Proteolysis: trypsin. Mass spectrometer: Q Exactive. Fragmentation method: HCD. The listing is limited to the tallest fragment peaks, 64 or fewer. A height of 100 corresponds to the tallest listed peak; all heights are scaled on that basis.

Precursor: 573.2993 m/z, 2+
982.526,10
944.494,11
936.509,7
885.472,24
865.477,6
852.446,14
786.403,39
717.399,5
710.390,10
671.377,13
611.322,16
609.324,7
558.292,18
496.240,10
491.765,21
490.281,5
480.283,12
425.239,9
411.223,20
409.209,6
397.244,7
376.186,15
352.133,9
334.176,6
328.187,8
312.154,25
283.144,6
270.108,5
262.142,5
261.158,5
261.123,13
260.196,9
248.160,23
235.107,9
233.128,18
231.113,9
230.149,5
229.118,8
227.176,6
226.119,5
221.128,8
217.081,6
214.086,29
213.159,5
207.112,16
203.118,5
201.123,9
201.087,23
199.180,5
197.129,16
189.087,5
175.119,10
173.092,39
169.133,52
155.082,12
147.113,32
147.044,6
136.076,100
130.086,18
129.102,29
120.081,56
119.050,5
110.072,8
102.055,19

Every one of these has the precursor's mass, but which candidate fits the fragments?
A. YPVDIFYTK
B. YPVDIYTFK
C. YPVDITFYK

A, namely YPVDIFYTK.

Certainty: 0.99
Fragment ions:
  136.076 Imm-Y
  120.081 Imm-F
  169.133 internal PV-CO
  786.403 y6
  147.113 y1
  129.102 y1-H2O
  312.154 internal PVD
  885.472 y7
  248.160 y2
  491.765 y8 2+
  411.223 y3
  130.086 y1-NH3
  558.292 y4
  233.128 a2
  197.129 internal PV
  376.186 internal DIF
  261.123 b2
  671.377 y5
  982.526 y8
  425.239 internal PVDI
  201.123 internal DI-CO
  328.187 internal VDI
  229.118 internal DI
  230.149 y2-H2O
  261.158 internal IF